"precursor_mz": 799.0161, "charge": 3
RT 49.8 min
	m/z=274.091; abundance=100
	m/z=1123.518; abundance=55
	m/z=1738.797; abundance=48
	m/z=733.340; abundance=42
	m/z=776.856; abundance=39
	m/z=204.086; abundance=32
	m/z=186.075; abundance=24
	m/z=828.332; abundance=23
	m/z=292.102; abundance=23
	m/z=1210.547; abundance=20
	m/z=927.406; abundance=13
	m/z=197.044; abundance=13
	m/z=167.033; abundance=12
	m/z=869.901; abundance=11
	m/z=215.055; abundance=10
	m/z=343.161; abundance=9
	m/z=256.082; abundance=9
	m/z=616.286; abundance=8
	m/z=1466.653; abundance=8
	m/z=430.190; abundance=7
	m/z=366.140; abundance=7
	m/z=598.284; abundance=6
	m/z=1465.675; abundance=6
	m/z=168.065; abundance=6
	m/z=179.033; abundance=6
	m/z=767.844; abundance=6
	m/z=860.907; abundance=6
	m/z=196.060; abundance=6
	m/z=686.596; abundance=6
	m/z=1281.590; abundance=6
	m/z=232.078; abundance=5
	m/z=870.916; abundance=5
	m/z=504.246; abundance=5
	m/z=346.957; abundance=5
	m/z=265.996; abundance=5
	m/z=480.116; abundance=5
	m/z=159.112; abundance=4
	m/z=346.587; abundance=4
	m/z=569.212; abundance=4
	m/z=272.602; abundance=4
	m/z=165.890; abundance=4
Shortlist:
#1 SVSPSASPVVC[Carboxymethyl]YQSNR with O-linked sugar of composition HexNAc1Hex1NeuAc1 (+656.228 Da); the site is not settled (0.90)
Peak assignments: 159.112 [a2], 168.065 [HexNAc-2H2O], 186.075 [HexNAc-H2O], 204.086 [HexNAc], 274.091 [NeuAc-H2O], 292.102 [NeuAc], 343.161 [internal-SPSA], 366.140 [HexHexNAc], 504.246 [y4], 598.284 [b7-H2O], 616.286 [b7], 733.340 [y13^2], 767.844 [y14-H2O^2], 776.856 [y14^2], 828.332 [y6], 869.901 [Y0^2], 927.406 [y7], 1123.518 [y9], 1210.547 [y10], 1281.590 [y11], 1465.675 [y13], 1738.797 [Y0]

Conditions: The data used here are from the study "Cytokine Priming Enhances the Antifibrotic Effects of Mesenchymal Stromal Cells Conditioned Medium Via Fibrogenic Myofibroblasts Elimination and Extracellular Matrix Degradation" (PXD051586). Taxon: Homo sapiens. The sample: strain: adipose-derived mesenchymal stromal cells; material: conditioned medium; treatment: none (resting); extract: proteins retained on 3 kDa filter. Protease for the digest: trypsin. MS/MS acquired on Orbitrap Fusion.